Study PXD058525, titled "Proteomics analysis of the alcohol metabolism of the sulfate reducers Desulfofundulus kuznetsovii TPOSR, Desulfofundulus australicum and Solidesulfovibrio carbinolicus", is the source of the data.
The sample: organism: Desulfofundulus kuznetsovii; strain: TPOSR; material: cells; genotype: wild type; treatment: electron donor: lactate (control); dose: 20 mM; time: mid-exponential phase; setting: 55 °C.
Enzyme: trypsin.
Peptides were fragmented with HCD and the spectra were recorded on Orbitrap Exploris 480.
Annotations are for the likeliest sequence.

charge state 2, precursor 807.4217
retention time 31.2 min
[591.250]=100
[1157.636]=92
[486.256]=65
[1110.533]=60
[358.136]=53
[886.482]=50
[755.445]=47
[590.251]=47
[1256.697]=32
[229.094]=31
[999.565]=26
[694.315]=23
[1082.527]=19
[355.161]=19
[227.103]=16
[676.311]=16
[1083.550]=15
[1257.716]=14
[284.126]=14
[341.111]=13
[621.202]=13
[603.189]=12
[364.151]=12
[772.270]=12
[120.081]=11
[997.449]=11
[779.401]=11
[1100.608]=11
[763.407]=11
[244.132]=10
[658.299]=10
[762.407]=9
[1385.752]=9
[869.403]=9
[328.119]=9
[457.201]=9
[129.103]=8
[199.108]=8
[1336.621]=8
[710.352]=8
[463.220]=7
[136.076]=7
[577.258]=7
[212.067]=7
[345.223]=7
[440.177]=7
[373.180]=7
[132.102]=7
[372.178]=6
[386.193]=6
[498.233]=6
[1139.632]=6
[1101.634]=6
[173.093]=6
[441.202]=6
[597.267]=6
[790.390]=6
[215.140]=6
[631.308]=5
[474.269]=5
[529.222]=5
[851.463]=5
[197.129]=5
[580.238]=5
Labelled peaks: 345.22 (y3 +IGR); 474.27 (y4 +E); 755.45 (y7 +PIA); 886.48 (y8 +M); 999.57 (y9 +I); 1100.61 (y10 +T); 1157.64 (y11 +G); 1256.70 (y12 +V); 1385.75 (y13 +E); 229.09 (b2 +NN); 358.14 (b3 +E); 457.20 (b4 +V); 1139.63 (y11-H2O); 212.07 (b2-NH3); 341.11 (b3-NH3); 440.18 (b4-NH3); 597.27 (b6-H2O); 710.35 (b7-H2O)
Assignment: NNEVGTIMPIAEIGR
Confidence in the match: 0.99
Modified residues: none
Elemental formula: C68H116N20O23S
Calculated monoisotopic mass: 1612.8243 Da
Precursor mass error: +2.8 ppm
Share of listed intensity explained: 38%
Cleavages seen: 9 of 14
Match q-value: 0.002
Termini: one end was not made by the enzyme
Residues whose order the peaks leave open: P9-A11, I13-R15